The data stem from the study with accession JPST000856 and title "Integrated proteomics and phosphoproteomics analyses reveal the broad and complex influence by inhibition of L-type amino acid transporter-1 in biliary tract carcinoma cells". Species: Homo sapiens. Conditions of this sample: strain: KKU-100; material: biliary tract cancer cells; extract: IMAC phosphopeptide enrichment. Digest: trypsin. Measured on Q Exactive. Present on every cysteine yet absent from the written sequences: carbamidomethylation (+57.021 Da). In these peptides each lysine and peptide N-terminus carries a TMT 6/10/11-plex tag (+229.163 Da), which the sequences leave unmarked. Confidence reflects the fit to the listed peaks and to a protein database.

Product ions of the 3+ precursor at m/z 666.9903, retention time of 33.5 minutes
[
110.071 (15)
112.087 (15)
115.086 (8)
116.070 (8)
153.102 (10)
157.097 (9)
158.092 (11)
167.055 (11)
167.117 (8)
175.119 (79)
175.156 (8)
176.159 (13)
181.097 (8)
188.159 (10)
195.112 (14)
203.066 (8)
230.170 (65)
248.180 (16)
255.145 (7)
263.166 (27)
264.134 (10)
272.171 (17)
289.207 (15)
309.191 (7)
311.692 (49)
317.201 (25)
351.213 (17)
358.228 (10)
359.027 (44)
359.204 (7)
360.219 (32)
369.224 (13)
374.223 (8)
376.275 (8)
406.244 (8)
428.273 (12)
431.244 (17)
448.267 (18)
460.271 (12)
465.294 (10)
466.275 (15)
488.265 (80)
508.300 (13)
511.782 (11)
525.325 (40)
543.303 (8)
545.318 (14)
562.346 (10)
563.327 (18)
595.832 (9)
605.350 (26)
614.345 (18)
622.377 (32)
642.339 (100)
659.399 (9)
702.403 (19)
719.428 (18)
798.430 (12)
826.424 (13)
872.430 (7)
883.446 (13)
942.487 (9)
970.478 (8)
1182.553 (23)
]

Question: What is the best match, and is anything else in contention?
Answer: SGGGPGPSGSET[+79.9663]PPPPRR (confidence 98%)

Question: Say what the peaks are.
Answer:
112.087 R-NH3 immonium
158.092 y1-NH3
167.117 int(PP-CO)
175.119 y1
195.112 int(PP)
230.170 intact tag
263.166 y4++
289.207 a1
311.692 y5++
317.201 b1
351.213 int(PPR)
360.219 y6++
374.223 b2
428.273 y3
431.244 b3
448.267 int(PPPR)
460.271 a4
488.265 b4
508.300 y4-NH3
525.325 y4
545.318 int(PPPPR)
605.350 y5-NH3
614.345 a6
622.377 y5
642.339 b6
702.403 y6-NH3
719.428 y6
798.430 a8
826.424 b8
883.446 b9
942.487 a10
970.478 b10
1182.553 b12-H3PO4

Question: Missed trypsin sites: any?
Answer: 1: after R17.

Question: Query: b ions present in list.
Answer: b1, b2, b3, b4, b6, b8, b9 and b10.

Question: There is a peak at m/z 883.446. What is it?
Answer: m/z 883.446 is labelled b9, which refers to the first 9 residues (SGGGPGPSG), charge 1+.

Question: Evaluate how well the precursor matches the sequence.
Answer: Calc. m/z 666.9914, error -1.6 ppm.